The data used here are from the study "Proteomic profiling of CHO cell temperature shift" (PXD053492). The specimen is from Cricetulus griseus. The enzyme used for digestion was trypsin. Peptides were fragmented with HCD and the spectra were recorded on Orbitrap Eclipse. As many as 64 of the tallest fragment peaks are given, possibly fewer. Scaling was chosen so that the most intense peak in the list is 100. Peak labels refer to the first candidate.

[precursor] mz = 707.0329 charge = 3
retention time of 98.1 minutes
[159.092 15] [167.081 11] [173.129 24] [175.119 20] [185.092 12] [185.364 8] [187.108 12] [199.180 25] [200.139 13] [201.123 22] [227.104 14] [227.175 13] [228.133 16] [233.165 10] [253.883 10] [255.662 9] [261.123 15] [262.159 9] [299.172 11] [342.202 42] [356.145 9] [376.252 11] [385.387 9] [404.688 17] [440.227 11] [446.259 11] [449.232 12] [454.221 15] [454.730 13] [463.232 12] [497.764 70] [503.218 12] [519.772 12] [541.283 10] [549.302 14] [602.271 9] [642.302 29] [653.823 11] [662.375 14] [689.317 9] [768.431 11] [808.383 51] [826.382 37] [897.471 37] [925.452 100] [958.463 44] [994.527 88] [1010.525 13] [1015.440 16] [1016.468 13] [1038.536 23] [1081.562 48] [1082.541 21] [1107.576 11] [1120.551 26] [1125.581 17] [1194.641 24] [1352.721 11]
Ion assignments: y6 at 768.431, y7 +E at 897.471, y7^2 at 449.232, y8 +P at 994.527, y8^2 at 497.764, y9 +S at 1081.562, y9^2 at 541.283, y10 +L at 1194.641, b6 at 642.302, b8 +PS at 826.382, b9 +V at 925.452, b9^2 at 463.232, b10 +L at 1038.536, b10^2 at 519.772, b11 +S at 1125.581, y7-18^2 at 440.227, b8-18 at 808.383, b8-18^2 at 404.688, b9-18^2 at 454.221, b11-18 at 1107.576, PS-18 internal at 167.081, LS-28 internal at 173.129, PS internal at 185.092, SV internal at 187.108, LS internal at 201.123, EP internal at 227.104, PEE internal at 356.145
Sequences that fit:
1. MRPAGEPSVLSPEEFVFVK: 90%
Calculated monoisotopic mass: 2118.0820 Da
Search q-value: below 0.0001